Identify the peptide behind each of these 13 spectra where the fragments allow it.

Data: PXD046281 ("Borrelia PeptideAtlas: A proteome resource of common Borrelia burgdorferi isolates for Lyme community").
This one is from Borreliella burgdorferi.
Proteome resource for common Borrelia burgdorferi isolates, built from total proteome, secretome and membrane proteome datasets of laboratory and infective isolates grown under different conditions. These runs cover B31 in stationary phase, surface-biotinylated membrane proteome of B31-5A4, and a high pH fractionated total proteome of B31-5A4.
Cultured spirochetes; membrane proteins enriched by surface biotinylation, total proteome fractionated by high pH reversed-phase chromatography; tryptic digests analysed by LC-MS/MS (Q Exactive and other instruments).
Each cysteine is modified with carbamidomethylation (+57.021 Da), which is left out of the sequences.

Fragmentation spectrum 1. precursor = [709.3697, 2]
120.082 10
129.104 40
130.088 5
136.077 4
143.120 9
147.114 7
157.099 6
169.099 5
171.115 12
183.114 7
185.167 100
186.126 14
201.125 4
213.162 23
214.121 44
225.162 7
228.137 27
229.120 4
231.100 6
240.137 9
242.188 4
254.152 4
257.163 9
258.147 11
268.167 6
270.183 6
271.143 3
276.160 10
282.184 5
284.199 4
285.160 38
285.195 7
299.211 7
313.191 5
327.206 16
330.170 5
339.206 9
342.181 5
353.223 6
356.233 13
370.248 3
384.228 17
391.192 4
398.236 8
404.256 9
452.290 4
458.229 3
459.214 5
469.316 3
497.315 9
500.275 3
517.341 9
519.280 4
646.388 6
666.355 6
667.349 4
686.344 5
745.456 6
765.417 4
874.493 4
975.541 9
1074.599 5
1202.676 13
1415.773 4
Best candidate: GLNVIQSSIN(+0.98)DEK
Posterior probability: 45%
Competing matches: GLNVIQSSINDEK picked at isotope +1 (30%); GLNVIQ(+0.98)SSINDEK (25%)
Assignments (top candidate): 129.104 is y1-H2O; 285.160 is b3; 384.228 is b4; 356.233 is a4; 171.115 is b2; 258.147 is y2-H2O; 276.160 is y2; 143.120 is a2; 497.315 is b5; 257.163 is a3; 147.114 is y1; 130.088 is y1-NH3; 391.192 is y3; 469.316 is a5

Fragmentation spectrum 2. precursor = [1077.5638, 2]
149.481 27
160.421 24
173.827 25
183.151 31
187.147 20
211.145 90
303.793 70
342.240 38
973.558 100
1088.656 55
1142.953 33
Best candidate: no reliable match

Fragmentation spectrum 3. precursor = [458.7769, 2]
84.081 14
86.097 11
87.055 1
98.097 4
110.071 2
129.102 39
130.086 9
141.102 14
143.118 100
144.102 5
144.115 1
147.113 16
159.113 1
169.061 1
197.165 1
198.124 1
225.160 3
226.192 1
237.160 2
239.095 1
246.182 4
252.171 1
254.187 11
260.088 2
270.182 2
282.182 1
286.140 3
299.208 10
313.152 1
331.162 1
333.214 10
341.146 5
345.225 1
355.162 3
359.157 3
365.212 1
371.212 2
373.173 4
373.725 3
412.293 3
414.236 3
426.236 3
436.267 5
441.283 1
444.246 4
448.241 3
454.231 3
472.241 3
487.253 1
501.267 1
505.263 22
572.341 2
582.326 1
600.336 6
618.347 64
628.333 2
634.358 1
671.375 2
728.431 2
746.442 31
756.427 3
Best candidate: (+42.01)-KKLDSGVK
Posterior probability: 98%
PTMs: acetylation on the N-terminus; Intensity explained: 76%
Assignments: 143.118 is a1; 618.347 is y6; 129.102 is y1-H2O; 746.442 is y7; 505.263 is y5; 147.113 is y1; 84.081 is imm. K-NH3; 86.097 is imm. L/I; 299.208 is b2; 130.086 is y1-NH3; 600.336 is y6-H2O; 444.246 is internal KLDS; 246.182 is y2; 373.173 is internal LDSG; 412.293 is b3; 359.157 is internal DSGV; 373.725 is y7 2+; 728.431 is y7-H2O; 260.088 is internal DSG; 671.375 is b6; 282.182 is b2-NH3; 365.212 is y7-NH3 2+; 487.253 is y5-H2O

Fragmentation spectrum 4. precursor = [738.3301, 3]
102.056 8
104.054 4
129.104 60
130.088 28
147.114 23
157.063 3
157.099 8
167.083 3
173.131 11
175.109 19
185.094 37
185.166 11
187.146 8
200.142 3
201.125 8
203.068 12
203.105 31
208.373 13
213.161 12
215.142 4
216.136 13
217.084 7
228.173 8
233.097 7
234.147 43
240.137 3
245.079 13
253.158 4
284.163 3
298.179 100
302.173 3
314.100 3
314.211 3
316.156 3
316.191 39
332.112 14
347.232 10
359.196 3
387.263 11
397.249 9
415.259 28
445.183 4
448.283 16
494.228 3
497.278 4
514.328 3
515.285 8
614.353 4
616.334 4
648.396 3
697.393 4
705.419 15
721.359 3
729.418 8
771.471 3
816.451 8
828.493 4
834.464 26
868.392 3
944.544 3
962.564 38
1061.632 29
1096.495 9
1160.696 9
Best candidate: no peptide assigned

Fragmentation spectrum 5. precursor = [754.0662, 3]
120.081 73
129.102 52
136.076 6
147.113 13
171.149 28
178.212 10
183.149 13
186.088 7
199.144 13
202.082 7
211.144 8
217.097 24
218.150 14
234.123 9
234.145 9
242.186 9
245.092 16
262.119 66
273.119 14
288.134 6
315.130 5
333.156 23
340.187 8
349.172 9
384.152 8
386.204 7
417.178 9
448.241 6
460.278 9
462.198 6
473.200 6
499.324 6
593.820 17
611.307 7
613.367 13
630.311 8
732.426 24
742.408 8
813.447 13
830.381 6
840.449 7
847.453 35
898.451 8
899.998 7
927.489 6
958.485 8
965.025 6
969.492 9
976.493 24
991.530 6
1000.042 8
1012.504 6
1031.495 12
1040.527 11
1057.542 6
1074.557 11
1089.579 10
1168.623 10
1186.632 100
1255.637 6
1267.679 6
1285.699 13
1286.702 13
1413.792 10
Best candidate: FNAENSAIKVPLEN(+0.98)GSKIEAK
Posterior probability: 99%
PTMs: deamidation on N14; Intensity explained: 70%
Assignments: 1186.632 is y11; 120.081 is imm. F; 262.119 is b2; 129.102 is y1-H2O; 847.453 is y8; 976.493 is y9; 732.426 is y7; 333.156 is b3; 593.820 is y11 2+; 245.092 is b2-NH3; 273.119 is internal NSA; 218.150 is y2; 147.113 is y1; 1286.702 is y12 isotope; 1285.699 is y12; 183.149 is internal PL-CO; 1074.557 is b10; 1168.623 is y11-H2O; 1089.579 is y10; 234.123 is a2; 242.186 is internal IK; 460.278 is y4; 1000.042 is y19 2+; 340.187 is internal PLE; 211.144 is internal PL; 186.088 is internal NA; 202.082 is internal NS; 899.998 is y17 2+; 386.204 is internal NSAI; 462.198 is b4; 1267.679 is b12-NH3; 991.530 is y19-NH3 2+; 1057.542 is b20 2+; 315.130 is internal NAE

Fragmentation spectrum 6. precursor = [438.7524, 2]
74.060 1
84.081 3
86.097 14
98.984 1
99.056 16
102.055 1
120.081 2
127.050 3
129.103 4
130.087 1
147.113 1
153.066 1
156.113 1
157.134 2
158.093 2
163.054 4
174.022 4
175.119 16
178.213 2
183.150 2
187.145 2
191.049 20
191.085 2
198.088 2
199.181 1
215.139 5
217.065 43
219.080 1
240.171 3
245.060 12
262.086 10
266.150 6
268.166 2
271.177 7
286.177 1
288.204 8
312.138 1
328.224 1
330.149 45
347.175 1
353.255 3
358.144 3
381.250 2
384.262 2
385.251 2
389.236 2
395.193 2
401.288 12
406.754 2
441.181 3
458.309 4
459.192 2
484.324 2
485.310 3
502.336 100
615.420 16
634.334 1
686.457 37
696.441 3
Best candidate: (+42.01)-M(+15.99)AITLLR picked at isotope +1
Posterior probability: 90%
PTMs: acetylation on the N-terminus and oxidation on M1; Intensity explained: 51%
Assignments: 502.336 is y4; 686.457 is y6; 175.119 is y1; 615.420 is y5; 86.097 is imm. L/I; 401.288 is y3; 288.204 is y2; 271.177 is y2-NH3; 215.139 is internal IT; 485.310 is y4-NH3; 187.145 is internal IT-CO; 484.324 is y4-H2O; 158.093 is y1-NH3; 384.262 is y3-NH3; 268.166 is internal AIT-H2O; 74.060 is imm. T; 328.224 is internal ITL; 286.177 is internal AIT

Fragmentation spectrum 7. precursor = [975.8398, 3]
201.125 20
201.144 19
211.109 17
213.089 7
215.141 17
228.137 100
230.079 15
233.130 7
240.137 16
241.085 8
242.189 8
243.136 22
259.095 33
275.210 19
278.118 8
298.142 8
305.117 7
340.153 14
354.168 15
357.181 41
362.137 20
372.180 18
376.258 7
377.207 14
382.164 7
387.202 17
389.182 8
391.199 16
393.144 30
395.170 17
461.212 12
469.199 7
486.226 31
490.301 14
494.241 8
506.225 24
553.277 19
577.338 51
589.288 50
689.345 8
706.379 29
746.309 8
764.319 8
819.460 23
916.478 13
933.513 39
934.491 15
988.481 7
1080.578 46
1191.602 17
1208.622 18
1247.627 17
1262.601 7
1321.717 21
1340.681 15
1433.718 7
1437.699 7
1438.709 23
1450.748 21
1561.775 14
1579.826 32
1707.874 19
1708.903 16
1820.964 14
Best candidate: NIEEIDNYLLKEELQFNLESNTKK picked at isotope +1
Posterior probability: 50%
Competing matches: NIEEIDN(+0.98)YLLKEELQFNLESNTKK (35%)
The extra dalton could be deamidation or an isotope peak.
Assignments (top candidate): 228.137 is b2; 577.338 is y5; 1080.578 is y9; 357.181 is b3; 933.513 is y8; 259.095 is internal EE; 1579.826 is y13; 486.226 is b4; 393.144 is internal DNY; 706.379 is y6; 506.225 is internal IDNY; 819.460 is y7; 243.136 is internal IE; 1321.717 is y11; 1450.748 is y12; 1707.874 is y14; 275.210 is y2; 1208.622 is y10; 372.180 is internal IEE; 211.109 is b2-NH3; 215.141 is internal IE-CO; 1191.602 is y10-NH3; 391.199 is internal NYL; 1708.903 is y14 isotope; 354.168 is internal IEE-H2O; 230.079 is internal DN; 1340.681 is y22-NH3 2+; 1561.775 is y13-H2O; 1820.964 is y15; 340.153 is b3-NH3; 490.301 is y4; 916.478 is y8-NH3; 242.189 is internal LK; 241.085 is internal EE-H2O; 689.345 is y6-NH3; 278.118 is internal NY; 469.199 is b4-NH3; 1433.718 is y12-NH3; 376.258 is y3

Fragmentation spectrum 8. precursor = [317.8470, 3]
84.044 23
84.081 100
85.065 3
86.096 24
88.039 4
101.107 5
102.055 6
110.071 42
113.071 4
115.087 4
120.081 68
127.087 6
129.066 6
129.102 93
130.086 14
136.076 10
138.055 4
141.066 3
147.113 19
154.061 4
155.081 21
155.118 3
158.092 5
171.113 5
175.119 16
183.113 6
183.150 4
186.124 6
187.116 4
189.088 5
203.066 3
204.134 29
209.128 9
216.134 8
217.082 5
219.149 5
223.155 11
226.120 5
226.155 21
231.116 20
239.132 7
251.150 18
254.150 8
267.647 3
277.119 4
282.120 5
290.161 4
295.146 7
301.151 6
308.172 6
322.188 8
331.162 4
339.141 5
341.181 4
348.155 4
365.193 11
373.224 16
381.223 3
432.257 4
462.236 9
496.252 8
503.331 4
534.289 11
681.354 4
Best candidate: unassigned

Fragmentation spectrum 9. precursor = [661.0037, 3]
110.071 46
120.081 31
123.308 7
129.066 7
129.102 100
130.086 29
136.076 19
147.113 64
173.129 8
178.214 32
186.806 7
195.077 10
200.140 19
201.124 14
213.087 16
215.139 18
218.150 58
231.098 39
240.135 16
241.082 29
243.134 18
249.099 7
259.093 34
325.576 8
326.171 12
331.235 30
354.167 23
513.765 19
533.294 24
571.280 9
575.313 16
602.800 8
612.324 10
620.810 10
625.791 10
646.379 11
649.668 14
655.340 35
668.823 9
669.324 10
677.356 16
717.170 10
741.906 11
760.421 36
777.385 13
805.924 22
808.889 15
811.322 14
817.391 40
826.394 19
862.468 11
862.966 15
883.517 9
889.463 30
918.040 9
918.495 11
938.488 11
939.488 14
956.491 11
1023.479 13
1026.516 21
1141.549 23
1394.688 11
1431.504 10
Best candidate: no confident match

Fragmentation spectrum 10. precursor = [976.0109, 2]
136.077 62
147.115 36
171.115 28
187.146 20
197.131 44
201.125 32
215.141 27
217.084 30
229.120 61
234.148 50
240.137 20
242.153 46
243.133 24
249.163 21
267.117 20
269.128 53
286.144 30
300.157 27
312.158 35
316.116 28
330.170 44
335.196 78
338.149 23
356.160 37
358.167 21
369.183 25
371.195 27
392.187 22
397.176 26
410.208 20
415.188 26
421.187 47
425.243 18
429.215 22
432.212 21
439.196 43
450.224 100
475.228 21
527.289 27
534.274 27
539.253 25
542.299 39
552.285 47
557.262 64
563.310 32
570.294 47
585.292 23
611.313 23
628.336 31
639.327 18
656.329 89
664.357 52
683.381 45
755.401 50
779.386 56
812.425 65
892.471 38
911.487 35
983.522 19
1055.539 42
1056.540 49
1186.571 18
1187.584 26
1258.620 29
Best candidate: no peptide assigned

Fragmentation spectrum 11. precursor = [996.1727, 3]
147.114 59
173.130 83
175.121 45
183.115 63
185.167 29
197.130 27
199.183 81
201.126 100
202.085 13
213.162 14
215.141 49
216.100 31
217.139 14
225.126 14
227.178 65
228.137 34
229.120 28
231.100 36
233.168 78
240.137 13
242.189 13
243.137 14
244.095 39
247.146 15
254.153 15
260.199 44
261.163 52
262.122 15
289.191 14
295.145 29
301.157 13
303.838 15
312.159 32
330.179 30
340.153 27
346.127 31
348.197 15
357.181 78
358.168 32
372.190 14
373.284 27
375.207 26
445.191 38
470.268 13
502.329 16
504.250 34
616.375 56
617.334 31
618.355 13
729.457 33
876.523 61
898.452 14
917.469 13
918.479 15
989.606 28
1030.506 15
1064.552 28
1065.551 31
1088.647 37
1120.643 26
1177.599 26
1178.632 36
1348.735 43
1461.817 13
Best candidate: VTEDTEKLNFN(+0.98)TAISAMMIFINELLK
Posterior probability: 55%
Competing matches: VTEDTEKLNFNTAISAMMIFINELLK picked at isotope +1 (40%)
The extra dalton could be deamidation or an isotope peak.
Assignments (top candidate): 201.126 is b2; 173.130 is a2; 357.181 is internal INE; 183.115 is b2-H2O; 876.523 is y7; 147.114 is y1; 616.375 is y5; 260.199 is y2; 445.191 is b4; 504.250 is internal FINE; 729.457 is y6; 312.159 is b3-H2O; 346.127 is internal TED; 617.334 is y10-H2O 2+; 989.606 is y8; 373.284 is y3; 1177.599 is b10; 1120.643 is y9; 375.207 is internal LNF; 502.329 is y4; 1030.506 is b9; 898.452 is b8-H2O; 242.189 is y2-H2O; 470.268 is internal INEL

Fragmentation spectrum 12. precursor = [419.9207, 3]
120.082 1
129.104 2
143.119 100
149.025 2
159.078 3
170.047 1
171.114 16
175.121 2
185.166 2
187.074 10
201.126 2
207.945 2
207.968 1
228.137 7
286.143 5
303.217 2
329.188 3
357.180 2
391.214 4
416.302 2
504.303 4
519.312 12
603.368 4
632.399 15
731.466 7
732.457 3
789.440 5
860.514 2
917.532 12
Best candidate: not identified

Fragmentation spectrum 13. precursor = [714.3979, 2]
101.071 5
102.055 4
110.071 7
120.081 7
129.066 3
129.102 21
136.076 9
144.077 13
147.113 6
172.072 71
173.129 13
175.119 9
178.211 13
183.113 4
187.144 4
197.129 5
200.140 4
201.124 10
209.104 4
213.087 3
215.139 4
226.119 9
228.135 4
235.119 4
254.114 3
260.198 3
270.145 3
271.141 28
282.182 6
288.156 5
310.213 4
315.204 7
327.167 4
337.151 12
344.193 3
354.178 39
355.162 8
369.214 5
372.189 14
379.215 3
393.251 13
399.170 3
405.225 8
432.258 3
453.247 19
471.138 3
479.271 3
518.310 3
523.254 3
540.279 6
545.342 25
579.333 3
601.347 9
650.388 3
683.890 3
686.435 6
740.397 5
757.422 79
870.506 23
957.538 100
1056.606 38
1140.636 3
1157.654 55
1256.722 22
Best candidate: (+42.01)-Q(+0.98)VTVSLPDIKER
Posterior probability: 85%
PTMs: acetylation on the N-terminus and deamidation on Q1; Intensity explained: 50%
Assignments: 957.538 is y8; 757.422 is y6; 1157.654 is y10; 1056.606 is y9; 545.342 is y4; 870.506 is y7; 1256.722 is y11; 173.129 is internal VT-CO; 201.124 is internal VT; 175.119 is y1; 740.397 is y6-NH3; 288.156 is internal TVS; 183.113 is internal VT-H2O; 102.055 is imm. E; 270.145 is internal TVS-H2O; 379.215 is y6 2+; 1140.636 is y10-NH3; 479.271 is y8 2+; 213.087 is internal PD; 579.333 is y10 2+; 432.258 is y3